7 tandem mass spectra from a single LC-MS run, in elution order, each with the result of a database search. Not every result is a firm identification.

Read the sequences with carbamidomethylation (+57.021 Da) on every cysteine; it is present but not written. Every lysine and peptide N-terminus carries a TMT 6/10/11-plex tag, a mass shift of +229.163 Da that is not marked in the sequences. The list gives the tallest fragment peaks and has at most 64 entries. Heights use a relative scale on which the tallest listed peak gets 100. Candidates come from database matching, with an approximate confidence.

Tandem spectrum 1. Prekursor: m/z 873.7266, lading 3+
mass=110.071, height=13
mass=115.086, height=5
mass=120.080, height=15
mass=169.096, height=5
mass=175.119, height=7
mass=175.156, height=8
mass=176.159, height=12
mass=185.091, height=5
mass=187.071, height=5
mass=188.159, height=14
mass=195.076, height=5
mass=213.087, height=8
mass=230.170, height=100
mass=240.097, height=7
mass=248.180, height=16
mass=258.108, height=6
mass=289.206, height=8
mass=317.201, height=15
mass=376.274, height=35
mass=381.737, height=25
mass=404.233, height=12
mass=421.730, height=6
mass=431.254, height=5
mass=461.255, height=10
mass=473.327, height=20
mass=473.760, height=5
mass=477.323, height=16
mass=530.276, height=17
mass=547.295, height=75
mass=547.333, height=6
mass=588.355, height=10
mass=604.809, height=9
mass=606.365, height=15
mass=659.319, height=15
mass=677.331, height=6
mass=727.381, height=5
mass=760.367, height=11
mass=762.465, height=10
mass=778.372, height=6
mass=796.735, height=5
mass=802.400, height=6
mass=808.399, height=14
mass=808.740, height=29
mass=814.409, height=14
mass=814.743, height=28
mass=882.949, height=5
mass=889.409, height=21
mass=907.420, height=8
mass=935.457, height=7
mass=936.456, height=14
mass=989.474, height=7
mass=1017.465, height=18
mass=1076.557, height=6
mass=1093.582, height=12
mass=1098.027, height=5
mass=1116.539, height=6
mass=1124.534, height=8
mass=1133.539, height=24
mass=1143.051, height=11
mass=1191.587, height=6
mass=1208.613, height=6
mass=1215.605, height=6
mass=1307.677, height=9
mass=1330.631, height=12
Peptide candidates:
#1 SSGS(+79.97)ETEQVVDFS(+79.97)DRETK, probability 60%
#2 SSGSET(+79.97)EQVVDFS(+79.97)DRETK, probability 35%
The fragments leave the site open.
Marked peaks, assuming the first: 120.080 is immonium F, 230.170 is whole tag, 240.097 is internal EQ-H2O, 258.108 is internal EQ, 289.206 is a1, 317.201 is b1, 376.274 is y1, 381.737 is y4++, 404.233 is b2, 461.255 is b3, 473.760 is y6-H3PO4++, 477.323 is y2, 530.276 is b4-H3PO4, 547.295 is y7-H3PO4++, 588.355 is y3-H2O, 604.809 is y8-H3PO4++, 606.365 is y3, 659.319 is b5-H3PO4, 760.367 is b6-H3PO4, 762.465 is y4, 882.949 is y13-H3PO4++, 889.409 is b7-H3PO4, 1017.465 is b8-H3PO4, 1093.582 is y7-H3PO4, 1116.539 is b9-H3PO4, 1208.613 is y8-H3PO4, 1215.605 is b10-H3PO4, 1307.677 is y9-H3PO4, 1330.631 is b11-H3PO4

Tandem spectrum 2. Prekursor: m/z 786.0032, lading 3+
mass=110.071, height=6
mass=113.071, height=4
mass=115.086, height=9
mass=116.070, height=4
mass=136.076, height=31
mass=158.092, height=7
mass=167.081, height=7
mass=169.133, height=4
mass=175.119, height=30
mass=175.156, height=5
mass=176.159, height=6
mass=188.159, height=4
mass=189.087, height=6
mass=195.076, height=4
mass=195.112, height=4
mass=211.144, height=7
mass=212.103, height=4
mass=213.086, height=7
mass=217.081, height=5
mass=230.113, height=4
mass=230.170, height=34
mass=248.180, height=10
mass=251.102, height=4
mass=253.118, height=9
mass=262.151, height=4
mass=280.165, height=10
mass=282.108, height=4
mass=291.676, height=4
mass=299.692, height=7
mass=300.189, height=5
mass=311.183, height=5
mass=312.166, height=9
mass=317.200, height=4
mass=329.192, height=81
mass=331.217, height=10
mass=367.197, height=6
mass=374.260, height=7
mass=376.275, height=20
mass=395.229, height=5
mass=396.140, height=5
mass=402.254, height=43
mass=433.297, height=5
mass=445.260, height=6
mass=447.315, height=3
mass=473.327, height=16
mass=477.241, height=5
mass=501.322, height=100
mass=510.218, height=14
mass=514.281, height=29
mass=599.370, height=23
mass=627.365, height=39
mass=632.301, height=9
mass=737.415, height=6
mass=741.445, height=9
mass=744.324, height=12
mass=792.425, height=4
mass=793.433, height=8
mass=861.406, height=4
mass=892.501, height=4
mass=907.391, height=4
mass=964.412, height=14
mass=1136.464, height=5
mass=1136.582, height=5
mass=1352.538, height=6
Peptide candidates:
#1 TAVPPLSEGDGY(+79.97)SS(+79.97)ENTSR, probability 20%
#2 TAVPPLS(+79.97)EGDGYS(+79.97)SENTSR, probability 15%
#3 TAVPPLS(+79.97)EGDGY(+79.97)SSENTSR, probability 15%
#4 TAVPPLS(+79.97)EGDGYSS(+79.97)ENTSR, probability 15%
The fragments leave the site open.
Marked peaks, assuming the first: 136.076 is immonium Y, 158.092 is y1-NH3, 175.119 is y1, 230.170 is whole tag, 262.151 is y2, 331.217 is b1, 374.260 is a2, 395.229 is internal PPLS, 402.254 is b2, 473.327 is a3, 477.241 is y4, 501.322 is b3, 964.412 is y18-H3PO4++

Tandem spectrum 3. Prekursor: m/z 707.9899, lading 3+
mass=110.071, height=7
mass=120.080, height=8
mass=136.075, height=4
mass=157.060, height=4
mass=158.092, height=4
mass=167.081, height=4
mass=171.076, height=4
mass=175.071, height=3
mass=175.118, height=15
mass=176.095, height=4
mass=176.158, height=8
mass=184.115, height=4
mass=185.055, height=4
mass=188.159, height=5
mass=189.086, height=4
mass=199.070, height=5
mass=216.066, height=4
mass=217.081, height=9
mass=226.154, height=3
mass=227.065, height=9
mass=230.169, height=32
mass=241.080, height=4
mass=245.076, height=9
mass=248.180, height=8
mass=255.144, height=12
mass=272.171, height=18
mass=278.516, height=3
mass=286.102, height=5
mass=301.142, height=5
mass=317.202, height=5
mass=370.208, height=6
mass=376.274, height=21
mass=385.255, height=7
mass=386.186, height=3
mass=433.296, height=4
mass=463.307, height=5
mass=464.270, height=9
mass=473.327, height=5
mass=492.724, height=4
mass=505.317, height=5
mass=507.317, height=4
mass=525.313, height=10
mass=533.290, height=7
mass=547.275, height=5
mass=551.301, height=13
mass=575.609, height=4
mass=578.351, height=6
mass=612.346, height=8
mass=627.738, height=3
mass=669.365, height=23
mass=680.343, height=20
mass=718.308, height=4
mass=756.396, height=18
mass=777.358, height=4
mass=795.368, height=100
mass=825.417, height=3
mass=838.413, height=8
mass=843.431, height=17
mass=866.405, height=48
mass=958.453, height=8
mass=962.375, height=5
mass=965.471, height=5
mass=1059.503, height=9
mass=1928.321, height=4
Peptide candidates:
#1 SFSEDAVTDSSGSGT(+79.97)LPR, probability 80%
#2 SFSEDAVTDSSGS(+79.97)GTLPR, probability 20%
The fragments leave the site open.
Marked peaks, assuming the first: 120.080 is immonium F, 157.060 is internal SS-H2O, 158.092 is y1-NH3, 175.071 is internal SS, 175.118 is y1, 189.086 is internal SE-CO, 199.070 is internal SE-H2O, 217.081 is internal SE, 227.065 is internal ED-H2O, 230.169 is whole tag, 245.076 is internal ED, 255.144 is y2-NH3, 272.171 is y2, 317.202 is b1, 385.255 is y3, 464.270 is b2, 525.313 is y5-H3PO4, 533.290 is b3-H2O, 551.301 is b3, 612.346 is y6-H3PO4, 669.365 is y7-H3PO4, 680.343 is b4, 756.396 is y8-H3PO4, 777.358 is b5-H2O, 795.368 is b5, 838.413 is a6, 843.431 is y9-H3PO4, 866.405 is b6, 958.453 is y10-H3PO4, 965.471 is b7, 1059.503 is y11-H3PO4

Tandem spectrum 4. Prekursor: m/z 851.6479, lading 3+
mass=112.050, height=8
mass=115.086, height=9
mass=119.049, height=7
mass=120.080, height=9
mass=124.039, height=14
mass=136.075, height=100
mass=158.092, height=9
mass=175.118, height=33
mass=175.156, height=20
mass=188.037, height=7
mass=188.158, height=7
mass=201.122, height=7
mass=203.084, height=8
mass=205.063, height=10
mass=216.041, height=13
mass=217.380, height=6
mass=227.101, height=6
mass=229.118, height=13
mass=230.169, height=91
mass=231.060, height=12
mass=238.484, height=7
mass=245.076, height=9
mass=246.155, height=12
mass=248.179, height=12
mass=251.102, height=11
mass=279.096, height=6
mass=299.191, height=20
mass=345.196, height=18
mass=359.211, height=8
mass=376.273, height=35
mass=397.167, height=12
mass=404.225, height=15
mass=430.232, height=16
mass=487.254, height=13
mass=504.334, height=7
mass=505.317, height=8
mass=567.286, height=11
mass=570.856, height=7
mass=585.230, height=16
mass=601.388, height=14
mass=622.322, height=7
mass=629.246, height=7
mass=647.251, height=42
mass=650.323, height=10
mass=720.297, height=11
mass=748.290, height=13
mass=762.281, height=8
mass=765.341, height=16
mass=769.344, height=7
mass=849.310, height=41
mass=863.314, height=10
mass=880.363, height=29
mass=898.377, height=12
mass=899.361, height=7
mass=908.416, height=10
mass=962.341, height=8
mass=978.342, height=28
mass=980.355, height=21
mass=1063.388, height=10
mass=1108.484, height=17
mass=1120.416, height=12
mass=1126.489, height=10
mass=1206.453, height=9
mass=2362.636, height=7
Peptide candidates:
#1 S(+79.97)MGYDDLDYGM(+15.99)MSDY(+79.97)GTAR, probability 99%
Marked peaks: 136.075 is immonium Y, 158.092 is y1-NH3, 175.118 is y1, 201.122 is internal DL-CO, 205.063 is internal GM(+15.99), 216.041 is immonium Y(ph), 229.118 is internal DL, 230.169 is whole tag, 231.060 is internal DD, 246.155 is y2, 251.102 is internal YD-CO, 279.096 is internal YD, 397.167 is b1, 404.225 is y4, 430.232 is b2-H3PO4, 487.254 is b3-H3PO4, 585.230 is b3, 629.246 is y5-H2O, 647.251 is y5, 720.297 is a4, 748.290 is b4, 762.281 is y6, 765.341 is b5-H3PO4, 849.310 is y7, 863.314 is b5, 880.363 is b6-H3PO4, 962.341 is y8-H2O, 978.342 is b6, 980.355 is y8, 1063.388 is y9-CH4SO, 1108.484 is b8-H3PO4, 1206.453 is b8

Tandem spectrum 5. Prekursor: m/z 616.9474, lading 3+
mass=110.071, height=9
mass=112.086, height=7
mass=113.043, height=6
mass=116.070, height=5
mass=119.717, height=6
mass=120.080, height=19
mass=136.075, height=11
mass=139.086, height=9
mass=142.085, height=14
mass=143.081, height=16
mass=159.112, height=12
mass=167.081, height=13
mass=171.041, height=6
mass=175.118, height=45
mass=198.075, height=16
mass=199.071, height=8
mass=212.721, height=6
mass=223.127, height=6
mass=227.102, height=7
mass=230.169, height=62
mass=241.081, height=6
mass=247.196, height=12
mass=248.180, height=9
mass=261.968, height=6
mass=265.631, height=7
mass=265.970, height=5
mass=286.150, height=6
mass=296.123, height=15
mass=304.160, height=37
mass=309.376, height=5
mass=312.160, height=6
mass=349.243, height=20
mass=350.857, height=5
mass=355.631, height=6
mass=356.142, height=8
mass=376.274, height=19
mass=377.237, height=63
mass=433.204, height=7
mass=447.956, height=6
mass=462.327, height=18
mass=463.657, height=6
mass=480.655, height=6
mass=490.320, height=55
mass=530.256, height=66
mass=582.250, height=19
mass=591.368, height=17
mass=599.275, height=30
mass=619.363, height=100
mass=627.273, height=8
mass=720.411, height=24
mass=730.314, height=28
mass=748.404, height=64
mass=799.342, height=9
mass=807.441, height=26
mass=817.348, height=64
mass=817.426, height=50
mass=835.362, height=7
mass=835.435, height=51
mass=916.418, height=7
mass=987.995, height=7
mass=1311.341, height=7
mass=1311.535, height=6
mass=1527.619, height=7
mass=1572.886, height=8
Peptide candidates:
#1 FLEESVSMS(+79.97)PEER, probability 99%
Marked peaks: 112.086 is immonium R-NH3, 120.080 is immonium F, 175.118 is y1, 227.102 is internal PE, 230.169 is whole tag, 265.631 is y4++, 286.150 is y2-H2O, 304.160 is y2, 349.243 is a1, 356.142 is internal PEE, 377.237 is b1, 433.204 is y3, 462.327 is a2, 490.320 is b2, 530.256 is y4, 591.368 is a3, 599.275 is y5-H3PO4, 619.363 is b3, 720.411 is a4, 730.314 is y6-H3PO4, 748.404 is b4, 807.441 is a5, 817.348 is y7-H3PO4, 817.426 is b5-H2O, 835.435 is b5, 916.418 is y8-H3PO4

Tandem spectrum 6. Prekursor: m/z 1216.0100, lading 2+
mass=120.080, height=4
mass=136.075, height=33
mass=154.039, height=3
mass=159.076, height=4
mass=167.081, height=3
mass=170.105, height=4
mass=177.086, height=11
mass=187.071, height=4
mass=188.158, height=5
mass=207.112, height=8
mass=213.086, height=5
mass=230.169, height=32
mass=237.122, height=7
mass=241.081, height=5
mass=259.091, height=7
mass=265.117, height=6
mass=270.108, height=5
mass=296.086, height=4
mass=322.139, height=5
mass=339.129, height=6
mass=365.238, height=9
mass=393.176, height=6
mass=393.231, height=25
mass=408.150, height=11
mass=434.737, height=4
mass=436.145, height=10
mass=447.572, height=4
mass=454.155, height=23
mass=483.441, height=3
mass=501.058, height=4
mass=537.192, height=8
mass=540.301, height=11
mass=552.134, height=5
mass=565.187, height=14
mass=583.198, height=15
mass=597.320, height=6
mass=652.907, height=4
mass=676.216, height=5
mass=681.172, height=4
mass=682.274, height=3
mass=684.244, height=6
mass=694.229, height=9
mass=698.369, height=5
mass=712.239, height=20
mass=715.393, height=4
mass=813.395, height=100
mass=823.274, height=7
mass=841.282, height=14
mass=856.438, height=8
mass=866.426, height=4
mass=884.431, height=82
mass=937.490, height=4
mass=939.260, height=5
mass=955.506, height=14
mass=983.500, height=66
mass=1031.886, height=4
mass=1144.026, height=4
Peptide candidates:
#1 YFGTDAVPDGS(+79.97)DEEEVAYTG, probability 75%
#2 YFGTDAVPDGSDEEEVAYT(+79.97)G, probability 15%
The fragments leave the site open.
Marked peaks, assuming the first: 120.080 is immonium F, 136.075 is immonium Y, 159.076 is y2-H2O, 177.086 is y2, 187.071 is internal DA, 213.086 is internal PD, 230.169 is whole tag, 237.122 is internal YT-CO, 241.081 is internal EE-H2O, 259.091 is internal EE, 265.117 is internal YT, 270.108 is internal PDG, 322.139 is y3-H2O, 365.238 is a1, 393.176 is y4-H2O, 393.231 is b1, 540.301 is b2, 552.134 is internal PDGS(+79.97)D, 597.320 is b3, 681.172 is internal PDGS(+79.97)DE, 698.369 is b4, 813.395 is b5, 856.438 is a6, 866.426 is b6-H2O, 884.431 is b6, 955.506 is a7, 983.500 is b7

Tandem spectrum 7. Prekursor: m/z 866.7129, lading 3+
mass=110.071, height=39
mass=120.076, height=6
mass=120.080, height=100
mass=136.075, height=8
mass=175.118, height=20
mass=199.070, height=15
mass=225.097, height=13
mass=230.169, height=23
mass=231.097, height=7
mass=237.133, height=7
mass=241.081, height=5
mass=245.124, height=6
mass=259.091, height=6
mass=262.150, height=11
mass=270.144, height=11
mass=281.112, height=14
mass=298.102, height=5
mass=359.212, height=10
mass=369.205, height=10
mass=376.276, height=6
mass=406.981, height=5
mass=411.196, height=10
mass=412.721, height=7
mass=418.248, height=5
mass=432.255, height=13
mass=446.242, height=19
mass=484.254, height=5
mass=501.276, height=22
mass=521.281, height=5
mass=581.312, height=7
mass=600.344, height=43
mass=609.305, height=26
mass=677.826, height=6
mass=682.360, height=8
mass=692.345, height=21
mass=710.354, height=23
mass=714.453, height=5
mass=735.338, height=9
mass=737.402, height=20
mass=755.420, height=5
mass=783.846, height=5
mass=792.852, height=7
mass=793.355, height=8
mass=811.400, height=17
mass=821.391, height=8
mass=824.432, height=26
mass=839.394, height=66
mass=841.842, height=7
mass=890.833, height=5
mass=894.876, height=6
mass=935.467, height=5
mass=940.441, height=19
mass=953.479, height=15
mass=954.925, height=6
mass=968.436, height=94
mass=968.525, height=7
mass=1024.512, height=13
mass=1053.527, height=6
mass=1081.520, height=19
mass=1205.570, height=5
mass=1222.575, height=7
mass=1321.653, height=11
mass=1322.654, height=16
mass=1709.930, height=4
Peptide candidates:
#1 ESYTEEIVS(+79.97)EAESHVS(+79.97)GISR, probability 99%
Marked peaks: 110.071 is immonium H, 136.075 is immonium Y, 175.118 is y1, 225.097 is internal SH, 230.169 is whole tag, 231.097 is internal TE, 237.133 is internal HV, 241.081 is internal EE-H2O, 245.124 is y2-NH3, 259.091 is internal EE, 262.150 is y2, 359.212 is b1, 369.205 is y7-H3PO4++, 412.721 is y8-H3PO4++, 418.248 is a2, 432.255 is y4, 446.242 is b2, 501.276 is y5-H3PO4, 581.312 is a3, 600.344 is y6-H3PO4, 609.305 is b3, 682.360 is a4, 692.345 is b4-H2O, 710.354 is b4, 737.402 is y7-H3PO4, 811.400 is a5, 821.391 is b5-H2O, 824.432 is y8-H3PO4, 839.394 is b5, 940.441 is a6, 953.479 is y9-H3PO4, 968.436 is b6, 1024.512 is y10-H3PO4, 1053.527 is a7, 1081.520 is b7

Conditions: Origin (species): Homo sapiens. Cleavage enzyme: trypsin. Tandem mass spectra were obtained on Q Exactive.